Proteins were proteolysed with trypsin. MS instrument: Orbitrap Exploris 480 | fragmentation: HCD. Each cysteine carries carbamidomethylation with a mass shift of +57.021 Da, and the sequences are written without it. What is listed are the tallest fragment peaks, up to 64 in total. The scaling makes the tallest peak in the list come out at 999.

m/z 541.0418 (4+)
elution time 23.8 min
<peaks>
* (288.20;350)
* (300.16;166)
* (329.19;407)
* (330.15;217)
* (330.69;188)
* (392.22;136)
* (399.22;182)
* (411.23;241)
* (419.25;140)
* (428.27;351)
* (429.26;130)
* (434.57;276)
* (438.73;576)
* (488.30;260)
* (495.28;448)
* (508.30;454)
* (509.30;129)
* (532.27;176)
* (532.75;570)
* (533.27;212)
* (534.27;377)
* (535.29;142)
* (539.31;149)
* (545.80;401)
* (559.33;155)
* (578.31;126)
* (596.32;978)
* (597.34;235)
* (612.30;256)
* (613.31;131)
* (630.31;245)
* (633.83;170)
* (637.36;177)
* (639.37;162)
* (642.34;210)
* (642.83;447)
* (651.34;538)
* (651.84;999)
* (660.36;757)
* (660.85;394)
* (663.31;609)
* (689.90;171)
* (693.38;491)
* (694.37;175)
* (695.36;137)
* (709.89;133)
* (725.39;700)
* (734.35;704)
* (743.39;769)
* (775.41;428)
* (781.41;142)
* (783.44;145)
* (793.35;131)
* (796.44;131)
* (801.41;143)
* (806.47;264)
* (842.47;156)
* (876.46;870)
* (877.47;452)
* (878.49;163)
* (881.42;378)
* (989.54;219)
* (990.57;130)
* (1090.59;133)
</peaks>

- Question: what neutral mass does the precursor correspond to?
  Applying (m/z − 1.00728) × 4 yields 2160.138 Da.

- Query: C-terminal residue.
  Arginine [R].

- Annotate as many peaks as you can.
  y4 = 488.30, y5 +A = 559.33, y6 2+ +T = 330.69, y7 +D = 775.41, y8 +T = 876.46, y8 2+ = 438.73, y9 +I = 989.54, y9 2+ = 495.28, y10 +T = 1090.59, y10 2+ = 545.80, y11 2+ +T = 596.32, y12 2+ +Q = 660.36, y13 2+ +V = 709.89, b6 = 630.31, b7 +L = 743.39, b8 +V = 842.47, y12-H2O 2+ = 651.34, y12-NH3 2+ = 651.84, b6-H2O = 612.30, b7-H2O = 725.39, b11-NH3 2+ = 578.31, int. GEL = 300.16, int. VGEL = 399.22

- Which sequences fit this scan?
  EKSVGELVQTTITDTAGQKR
Assignment confidence: confident, 99%
Probably mixed in: EAFAEDMLR [z=2] - y2 = 288.20, y3 = 419.25, y4 = 534.27, y5 = 663.31, y6 = 734.35, y7 = 881.42